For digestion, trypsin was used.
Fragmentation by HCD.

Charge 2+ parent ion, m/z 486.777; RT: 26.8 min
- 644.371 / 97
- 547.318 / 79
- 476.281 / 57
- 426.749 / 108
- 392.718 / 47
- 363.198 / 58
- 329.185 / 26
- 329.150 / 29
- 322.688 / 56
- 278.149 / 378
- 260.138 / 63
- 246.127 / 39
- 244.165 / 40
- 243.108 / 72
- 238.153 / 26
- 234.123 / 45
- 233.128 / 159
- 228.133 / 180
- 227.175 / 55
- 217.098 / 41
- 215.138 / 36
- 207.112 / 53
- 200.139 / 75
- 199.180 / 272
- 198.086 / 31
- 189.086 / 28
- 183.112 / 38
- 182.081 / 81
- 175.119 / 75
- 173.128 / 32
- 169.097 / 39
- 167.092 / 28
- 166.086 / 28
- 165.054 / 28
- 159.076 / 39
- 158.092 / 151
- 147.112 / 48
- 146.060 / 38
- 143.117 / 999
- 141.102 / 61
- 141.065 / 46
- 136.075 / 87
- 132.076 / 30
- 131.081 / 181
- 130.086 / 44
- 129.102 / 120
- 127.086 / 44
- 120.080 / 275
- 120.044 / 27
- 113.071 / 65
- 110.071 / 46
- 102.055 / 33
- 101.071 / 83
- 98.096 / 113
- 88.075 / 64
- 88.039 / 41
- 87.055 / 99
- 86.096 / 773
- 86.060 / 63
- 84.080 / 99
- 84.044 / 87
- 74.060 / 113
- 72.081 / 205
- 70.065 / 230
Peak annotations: 70.065: immonium P, 74.060: immonium T, 86.096: immonium L/I, 131.081: int. GT-CO, 141.065: int. GT-H2O, 141.102: int. PA-CO, 143.117: a1, 158.092: y1-NH3, 159.076: int. GT, 169.097: int. PA, 175.119: y1, 189.086: int. TS, 200.139: a2, 215.138: int. LT, 228.133: b2, 322.688: y6++, 329.185: b3, 363.198: y3, 392.718: y8-H2O++, 476.281: y4, 547.318: y5, 644.371: y6
Sequence: [Carbamidomethyl]-LGTPALTSR (favoured, 65%)
Observed mass: 971.539 Da